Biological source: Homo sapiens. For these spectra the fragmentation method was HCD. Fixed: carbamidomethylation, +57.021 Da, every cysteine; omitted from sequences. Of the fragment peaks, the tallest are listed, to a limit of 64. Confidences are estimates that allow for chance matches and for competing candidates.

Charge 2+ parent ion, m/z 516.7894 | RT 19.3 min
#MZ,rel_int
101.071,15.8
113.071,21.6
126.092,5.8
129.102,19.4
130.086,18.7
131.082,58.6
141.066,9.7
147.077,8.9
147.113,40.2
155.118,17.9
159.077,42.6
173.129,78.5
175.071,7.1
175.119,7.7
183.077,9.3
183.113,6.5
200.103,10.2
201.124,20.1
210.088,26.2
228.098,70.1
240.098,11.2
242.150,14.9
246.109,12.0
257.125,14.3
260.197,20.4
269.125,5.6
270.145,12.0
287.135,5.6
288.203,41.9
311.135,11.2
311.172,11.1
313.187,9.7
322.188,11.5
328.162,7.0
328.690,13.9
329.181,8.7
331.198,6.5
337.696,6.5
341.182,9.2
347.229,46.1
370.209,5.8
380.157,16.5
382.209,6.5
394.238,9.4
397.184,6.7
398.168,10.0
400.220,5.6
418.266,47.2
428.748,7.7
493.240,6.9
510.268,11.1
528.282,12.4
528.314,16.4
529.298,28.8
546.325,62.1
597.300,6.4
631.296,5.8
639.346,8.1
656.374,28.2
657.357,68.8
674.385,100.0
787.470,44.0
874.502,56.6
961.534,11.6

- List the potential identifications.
  ASSLQQASLK (0.99)

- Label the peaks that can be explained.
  {"147.11": "y1", "260.20": "y2", "347.23": "y3", "418.27": "y4", "546.33": "y5", "674.39": "y6", "337.70": "y6^2", "787.47": "y7", "394.24": "y7^2", "874.50": "y8", "961.53": "y9", "159.08": "b2", "246.11": "b3", "129.10": "y1-H2O", "130.09": "y1-NH3", "528.31": "y5-H2O", "529.30": "y5-NH3", "656.37": "y6-H2O", "657.36": "y6-NH3", "328.69": "y6-H2O^2", "329.18": "y6-NH3^2", "428.75": "y8-H2O^2", "141.07": "b2-H2O", "228.10": "b3-H2O", "341.18": "b4-H2O", "597.30": "b6-H2O", "131.08": "a2", "147.08": "int(SS-CO)", "173.13": "int(SL-CO)", "175.07": "int(SS)", "183.11": "int(SL-H2O)", "200.10": "int(QA)", "201.12": "int(SL)", "242.15": "int(LQ)", "257.13": "int(QQ)", "269.13": "int(QAS-H2O)", "287.14": "int(QAS)", "328.16": "int(QQA)", "370.21": "int(LQQ)", "400.22": "int(QASL)", "101.07": "Q immonium"}

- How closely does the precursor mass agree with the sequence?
  The calculated m/z equals 516.7878; accordingly, the error equals +3.0 ppm.

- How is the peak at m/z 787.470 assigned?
  The identity of the m/z 787.470 peak is y7: the last 7 residues (LQQASLK), charge 1+.

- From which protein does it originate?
  Stress-70 protein, mitochondrial (HSPA9, P38646), residues 637 to 646.